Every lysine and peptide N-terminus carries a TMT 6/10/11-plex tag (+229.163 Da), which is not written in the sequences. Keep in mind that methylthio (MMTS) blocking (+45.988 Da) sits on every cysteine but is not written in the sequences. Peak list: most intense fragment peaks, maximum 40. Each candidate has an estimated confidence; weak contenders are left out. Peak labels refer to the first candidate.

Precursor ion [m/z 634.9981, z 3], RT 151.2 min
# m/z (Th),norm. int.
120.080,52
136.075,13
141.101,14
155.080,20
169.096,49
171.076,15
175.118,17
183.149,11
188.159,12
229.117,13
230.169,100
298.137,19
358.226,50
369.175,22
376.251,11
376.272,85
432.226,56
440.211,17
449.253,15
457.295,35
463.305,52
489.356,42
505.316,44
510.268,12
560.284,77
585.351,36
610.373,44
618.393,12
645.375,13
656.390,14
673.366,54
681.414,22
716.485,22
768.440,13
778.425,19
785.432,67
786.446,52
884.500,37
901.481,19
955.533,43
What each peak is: 120.080 imm(F); 230.169 whole tag; 376.272 y1; 432.226 b2; 463.305 y2; 560.284 b3; 610.373 y3; 645.375 a4; 673.366 b4; 681.414 y4; 768.440 y5; 786.446 b5; 901.481 b6
Sequence: SDQLLDM[+15.9949]SSAFSK
Match confidence: 99%
Intensity explained: 48% | Bonds covered: 10 of 12
Likely also present: QVQAEVPGSPIFVM[+15.9949]R (3+), giving 175.118 y1; 457.295 b2; 585.351 b3; 656.390 b4; 778.425 y6; 785.432 b5; 884.500 b6

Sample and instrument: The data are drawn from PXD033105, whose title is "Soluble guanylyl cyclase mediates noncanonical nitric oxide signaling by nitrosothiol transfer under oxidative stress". The study's record names Mus musculus and Rattus norvegicus. The protease used was trypsin. For these measurements the instrument was Q Exactive HF.